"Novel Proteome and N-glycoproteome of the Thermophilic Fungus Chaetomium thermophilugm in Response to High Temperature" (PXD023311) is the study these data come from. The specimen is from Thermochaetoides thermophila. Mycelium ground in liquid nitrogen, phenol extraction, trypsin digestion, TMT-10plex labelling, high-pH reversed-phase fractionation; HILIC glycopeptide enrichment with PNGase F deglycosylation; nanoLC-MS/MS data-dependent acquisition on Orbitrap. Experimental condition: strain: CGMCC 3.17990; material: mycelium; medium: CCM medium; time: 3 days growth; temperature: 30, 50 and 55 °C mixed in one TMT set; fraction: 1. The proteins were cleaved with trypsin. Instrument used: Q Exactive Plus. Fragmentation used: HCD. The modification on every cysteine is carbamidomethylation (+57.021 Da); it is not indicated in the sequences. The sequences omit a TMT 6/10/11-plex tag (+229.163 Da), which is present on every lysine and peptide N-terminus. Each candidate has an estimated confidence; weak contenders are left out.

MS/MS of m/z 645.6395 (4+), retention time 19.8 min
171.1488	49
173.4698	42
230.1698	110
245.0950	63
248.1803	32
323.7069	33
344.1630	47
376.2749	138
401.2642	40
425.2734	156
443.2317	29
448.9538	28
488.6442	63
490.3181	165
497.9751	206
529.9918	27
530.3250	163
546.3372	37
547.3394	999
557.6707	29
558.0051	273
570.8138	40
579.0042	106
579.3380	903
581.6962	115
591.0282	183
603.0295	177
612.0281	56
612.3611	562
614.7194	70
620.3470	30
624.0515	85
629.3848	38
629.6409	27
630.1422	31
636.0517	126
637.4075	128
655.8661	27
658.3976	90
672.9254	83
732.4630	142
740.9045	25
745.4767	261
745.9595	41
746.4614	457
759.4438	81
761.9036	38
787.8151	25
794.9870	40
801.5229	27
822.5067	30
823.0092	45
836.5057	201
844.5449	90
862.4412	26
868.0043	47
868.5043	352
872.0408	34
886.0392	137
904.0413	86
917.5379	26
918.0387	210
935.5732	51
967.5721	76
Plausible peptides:
  VKDKDAFPM[Oxidation]VVVGNK, probability 0.99
Theoretical neutral mass: 2578.5328 Da
Bond coverage: 11 of 14
Fragment assignments: {"547.3394": "y3", "579.3380": "b9+++", "612.3611": "b10+++", "746.4614": "b7++", "868.5043": "b9++", "745.4767": "y5", "918.0387": "b10++", "497.9751": "b7+++", "490.3181": "y2", "530.3250": "b8+++", "425.2734": "b5+++", "376.2749": "y1", "637.4075": "b5++", "230.1698": "tag ion", "844.5449": "y6", "672.9254": "b6++", "967.5721": "b11++", "245.0950": "int. PM[Oxidation]", "344.1630": "int. PM[Oxidation]V", "794.9870": "b8++", "401.2642": "b3++", "629.3848": "y4-NH3", "323.7069": "y4++", "443.2317": "int. PM[Oxidation]VV", "448.9538": "b6+++", "629.6409": "p-CH4SO++++", "801.5229": "b3"}